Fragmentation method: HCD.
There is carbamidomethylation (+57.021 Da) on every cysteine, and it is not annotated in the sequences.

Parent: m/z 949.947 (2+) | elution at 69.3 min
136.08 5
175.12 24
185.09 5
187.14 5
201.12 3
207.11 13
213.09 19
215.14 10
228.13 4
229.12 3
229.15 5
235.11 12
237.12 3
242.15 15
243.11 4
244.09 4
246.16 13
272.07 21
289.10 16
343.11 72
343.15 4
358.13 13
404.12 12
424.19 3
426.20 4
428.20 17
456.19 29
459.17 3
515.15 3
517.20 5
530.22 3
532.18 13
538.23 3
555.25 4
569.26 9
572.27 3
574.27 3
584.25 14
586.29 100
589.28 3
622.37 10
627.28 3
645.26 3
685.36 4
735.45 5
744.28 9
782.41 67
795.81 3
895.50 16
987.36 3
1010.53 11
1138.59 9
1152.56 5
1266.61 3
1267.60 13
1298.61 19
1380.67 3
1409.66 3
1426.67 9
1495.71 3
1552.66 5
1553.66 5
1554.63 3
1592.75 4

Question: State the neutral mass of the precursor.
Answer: The calculation (m/z − 1.00728) × 2 returns 1897.879 Da.

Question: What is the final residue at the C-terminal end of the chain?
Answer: Arginine (R).

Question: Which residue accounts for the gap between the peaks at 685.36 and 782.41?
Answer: Difference 97.05, in line with proline (P) (residue mass 97.05).

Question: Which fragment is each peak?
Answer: y(1) = 175.12, int(DL-CO) = 201.12, int(DL) = 229.12, int(LQ) = 242.15, int(QD) = 244.09, y(2) = 246.16, b(2)-NH3 = 272.07, b(2) = 289.10, b(3)-NH3 = 343.11, int(CQD) = 404.12, b(4)-NH3 = 456.19, int(CQDL) = 517.20, int(QCQD) = 532.18, y(5)-NH3 = 569.26, b(5)-NH3 = 584.25, y(5) = 586.29, y(6) = 685.36, b(6)-NH3 = 744.28, y(7) = 782.41, y(8) = 895.50, b(8)-NH3 = 987.36, y(9) = 1010.53, y(10) = 1138.59, y(11) = 1298.61, y(12)-NH3 = 1409.66, y(12) = 1426.67

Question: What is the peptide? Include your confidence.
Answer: CQALQCQDLPVPNEAR
Match confidence: 99%

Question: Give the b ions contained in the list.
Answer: b2.

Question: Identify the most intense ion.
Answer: m/z 586.29 is identified as y(5), representing the last 5 residues (PNEAR), charge 1+.

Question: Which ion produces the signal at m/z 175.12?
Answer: m/z 175.12 is y(1): the last residue (R), charge 1+.

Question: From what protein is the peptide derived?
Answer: P-selectin (SELP, P16109), residues 443 to 458.